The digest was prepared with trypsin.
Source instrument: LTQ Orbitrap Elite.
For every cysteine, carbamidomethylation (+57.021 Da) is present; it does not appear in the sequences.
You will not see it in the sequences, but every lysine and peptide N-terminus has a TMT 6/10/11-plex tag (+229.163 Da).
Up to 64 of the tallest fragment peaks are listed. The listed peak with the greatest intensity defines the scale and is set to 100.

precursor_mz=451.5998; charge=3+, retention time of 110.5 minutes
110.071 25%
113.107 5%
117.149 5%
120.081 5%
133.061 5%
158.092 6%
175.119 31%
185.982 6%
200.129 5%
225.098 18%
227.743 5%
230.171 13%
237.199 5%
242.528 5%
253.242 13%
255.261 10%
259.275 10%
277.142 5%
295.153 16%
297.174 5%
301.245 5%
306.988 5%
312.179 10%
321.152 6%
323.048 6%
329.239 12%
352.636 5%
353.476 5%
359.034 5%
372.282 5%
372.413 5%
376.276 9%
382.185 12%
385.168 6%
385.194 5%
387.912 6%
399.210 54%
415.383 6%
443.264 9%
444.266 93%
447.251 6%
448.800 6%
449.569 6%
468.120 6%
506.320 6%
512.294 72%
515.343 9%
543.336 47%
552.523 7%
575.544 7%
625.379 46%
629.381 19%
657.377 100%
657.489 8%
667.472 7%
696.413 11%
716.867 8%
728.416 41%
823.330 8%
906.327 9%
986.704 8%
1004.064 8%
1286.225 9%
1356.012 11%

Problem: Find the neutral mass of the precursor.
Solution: The calculation (m/z − 1.00728) × 3 returns 1351.778 Da.

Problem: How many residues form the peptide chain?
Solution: The peptide has 10 residues.

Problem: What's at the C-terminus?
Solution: Arginine, written R.

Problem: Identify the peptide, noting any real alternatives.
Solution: VDVNALISHR
Chance of being right: 0.99

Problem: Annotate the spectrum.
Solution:
175.119	y1 +R
312.179	y2 +H
399.210	y3 +S
512.294	y4 +I
625.379	y5 +L
696.413	y6 +A
329.239	b1 +V
444.266	b2 +D
543.336	b3 +V
657.377	b4 +N
728.416	b5 +A
158.092	y1-NH3
295.153	y2-NH3
382.185	y3-NH3
301.245	a1
515.343	a3
629.381	a4
225.098	SH internal
110.071	imm H
230.171	whole tag

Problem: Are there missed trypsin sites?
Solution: No site was missed.

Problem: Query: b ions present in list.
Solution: b1, b2, b3, b4 and b5.

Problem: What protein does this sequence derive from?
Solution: Enoyl reductase (ER) domain-containing protein (MGAL_10B049212, A0A8B6FNZ7), residues 319 to 328.

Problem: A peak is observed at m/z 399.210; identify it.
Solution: The peak at m/z 399.210 comes from y3, that is, the last 3 residues (SHR), charge 1+.